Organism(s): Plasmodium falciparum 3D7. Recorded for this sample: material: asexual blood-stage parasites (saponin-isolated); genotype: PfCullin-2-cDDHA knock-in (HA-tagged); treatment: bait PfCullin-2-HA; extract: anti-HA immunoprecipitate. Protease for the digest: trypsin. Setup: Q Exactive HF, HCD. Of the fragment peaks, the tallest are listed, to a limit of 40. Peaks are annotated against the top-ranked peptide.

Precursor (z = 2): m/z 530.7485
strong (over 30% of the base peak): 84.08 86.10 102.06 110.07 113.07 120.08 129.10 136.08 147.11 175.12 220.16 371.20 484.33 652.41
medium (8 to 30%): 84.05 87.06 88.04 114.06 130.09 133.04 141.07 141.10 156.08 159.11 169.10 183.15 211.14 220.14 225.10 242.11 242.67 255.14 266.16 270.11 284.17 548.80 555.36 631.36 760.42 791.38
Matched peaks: 147.11 is y1 | 284.17 is y2 | 371.20 is y3 | 631.36 is y5 | 791.38 is y6 | 141.07 is b1 | 270.11 is b2 | 129.10 is y1-H2O | 130.09 is y1-NH3 | 266.16 is y2-H2O | 113.07 is a1 | 242.11 is a2 | 225.10 is int SH | 84.05 is immonium E-H2O | 84.08 is immonium K-NH3 | 86.10 is immonium L/I | 87.06 is immonium N | 102.06 is immonium E | 110.07 is immonium H | 120.08 is immonium F | 133.04 is immonium C(cam)
Hits:
  [Delta:H(2)C(2)]-NEC[Carbamidomethyl]FLSHK (fairly high)
Calculated monoisotopic mass: 1059.4808 Da
Error: +1.6 ppm
Intensity explained: 63%
Bonds covered: 6 of 7
Residues whose order the peaks leave open: F4-L5